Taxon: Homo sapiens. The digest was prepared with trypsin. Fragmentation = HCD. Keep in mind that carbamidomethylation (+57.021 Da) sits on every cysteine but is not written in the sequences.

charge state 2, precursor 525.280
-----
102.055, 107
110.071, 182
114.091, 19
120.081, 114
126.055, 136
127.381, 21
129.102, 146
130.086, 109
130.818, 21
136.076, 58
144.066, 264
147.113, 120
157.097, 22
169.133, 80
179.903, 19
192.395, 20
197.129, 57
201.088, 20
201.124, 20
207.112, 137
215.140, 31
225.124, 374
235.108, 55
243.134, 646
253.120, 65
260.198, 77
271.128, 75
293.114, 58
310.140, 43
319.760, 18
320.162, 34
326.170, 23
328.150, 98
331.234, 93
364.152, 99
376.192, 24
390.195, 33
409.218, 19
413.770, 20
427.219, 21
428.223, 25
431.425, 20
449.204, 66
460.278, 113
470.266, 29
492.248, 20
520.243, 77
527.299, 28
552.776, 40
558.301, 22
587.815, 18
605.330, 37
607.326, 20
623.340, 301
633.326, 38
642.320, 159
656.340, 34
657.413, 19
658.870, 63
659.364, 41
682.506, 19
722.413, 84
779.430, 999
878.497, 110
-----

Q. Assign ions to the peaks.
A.
- y1, 147.113
- y2, 260.198
- y3, 331.234
- y4, 460.278
- y5, 623.340
- y6, 722.413
- y7, 779.430
- y8, 878.497
- b2, 271.128
- b3, 328.150
- b4, 427.219
- y1-H2O, 129.102
- y1-NH3, 130.086
- y5-H2O, 605.330
- b2-H2O, 253.120
- b3-H2O, 310.140
- a1, 144.066
- a2, 243.134
- int. VG, 157.097
- int. EA, 201.088
- int. YE, 293.114
- int. GVY, 320.162
- int. YEA, 364.152
- int. GVYE, 449.204
- imm E, 102.055
- imm Y, 136.076

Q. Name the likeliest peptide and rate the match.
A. [+42.0106]-EVGVYEALK
Reliability: 99%
Could also be: nothing close

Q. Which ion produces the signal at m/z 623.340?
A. The peak at m/z 623.340 is the ion y5, which here means the last 5 residues (YEALK), charge 1+.